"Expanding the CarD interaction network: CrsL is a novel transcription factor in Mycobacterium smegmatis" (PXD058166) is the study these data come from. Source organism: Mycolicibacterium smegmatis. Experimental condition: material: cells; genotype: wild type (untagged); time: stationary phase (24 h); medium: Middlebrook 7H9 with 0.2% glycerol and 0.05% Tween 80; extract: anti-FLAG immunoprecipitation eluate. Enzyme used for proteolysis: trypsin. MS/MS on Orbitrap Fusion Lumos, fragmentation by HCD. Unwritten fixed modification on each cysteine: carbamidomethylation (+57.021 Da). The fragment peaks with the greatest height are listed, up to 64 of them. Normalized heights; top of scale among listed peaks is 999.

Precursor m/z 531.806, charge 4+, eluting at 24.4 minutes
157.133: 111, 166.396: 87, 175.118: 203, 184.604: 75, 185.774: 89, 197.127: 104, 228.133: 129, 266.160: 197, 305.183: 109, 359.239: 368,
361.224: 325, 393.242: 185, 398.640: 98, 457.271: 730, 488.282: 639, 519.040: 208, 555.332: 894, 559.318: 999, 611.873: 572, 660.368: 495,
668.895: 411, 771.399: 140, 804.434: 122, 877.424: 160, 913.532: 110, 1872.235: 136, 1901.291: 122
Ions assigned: [(559.318, "y5+"), (555.332, "b10++"), (457.271, "b8++"), (488.282, "y4+"), (611.873, "b11++"), (660.368, "y6+"), (668.895, "b12++"), (359.239, "y3+"), (175.118, "y1+"), (266.160, "b2+"), (393.242, "b7++"), (771.399, "y7-NH3+"), (228.133, "internal LN"), (913.532, "b8+"), (305.183, "b8+++"), (197.127, "internal PV")]
Plausible peptides:
  HKVAVLHQPVLNQTAEAIR	99%
Molecular formula: C94H158N30O26
Bonds covered: 11 of 18
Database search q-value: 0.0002
Observed mass: 2123.195 Da
Residues the ladder does not order: H1-K2, V3-H7, P9-V10, A17-I18